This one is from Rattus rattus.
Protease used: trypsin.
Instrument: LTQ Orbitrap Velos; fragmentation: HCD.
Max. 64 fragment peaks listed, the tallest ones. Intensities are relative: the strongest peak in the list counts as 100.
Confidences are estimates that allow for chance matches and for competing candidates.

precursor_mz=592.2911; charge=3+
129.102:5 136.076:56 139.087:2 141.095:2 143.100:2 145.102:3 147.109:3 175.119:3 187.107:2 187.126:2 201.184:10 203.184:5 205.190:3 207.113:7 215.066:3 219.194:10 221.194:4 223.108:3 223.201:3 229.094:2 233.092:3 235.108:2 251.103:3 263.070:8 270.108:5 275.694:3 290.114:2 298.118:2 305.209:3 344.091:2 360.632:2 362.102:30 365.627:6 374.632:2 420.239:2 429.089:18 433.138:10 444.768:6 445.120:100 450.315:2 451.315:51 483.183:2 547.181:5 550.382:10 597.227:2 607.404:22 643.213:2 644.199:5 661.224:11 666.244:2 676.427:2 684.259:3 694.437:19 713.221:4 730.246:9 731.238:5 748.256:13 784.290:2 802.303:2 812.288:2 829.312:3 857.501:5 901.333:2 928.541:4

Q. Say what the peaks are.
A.
ion	m/z
y_1	451.315
y_2	550.382
y_2^2	275.694
y_3	607.404
y_4	694.437
y_5	857.501
y_6	928.541
b_2	215.066
b_3	362.102
b_4	433.138
b_5	547.181
b_6	661.224
b_7	748.256
y_4-18	676.427
b_3-18	344.091
b_5-64	483.183
b_6-64	597.227
b_6-18	643.213
b_6-17	644.199
b_7-64	684.259
b_7-18	730.246
b_7-17	731.238
b_8-18	829.312
b_9-17	901.333
internal SV	187.107
internal AY-28	207.113
internal YS-28	223.108
internal NN	229.094
internal YS-18	233.092
internal AY	235.108
internal YS	251.103
internal DM[Oxidation]	263.070
Y immonium	136.076
whole tag	305.209

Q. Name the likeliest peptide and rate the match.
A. [Acetyl]-GDM[Oxidation]ANNSVAYSGVK[iTRAQ8plex] (firm)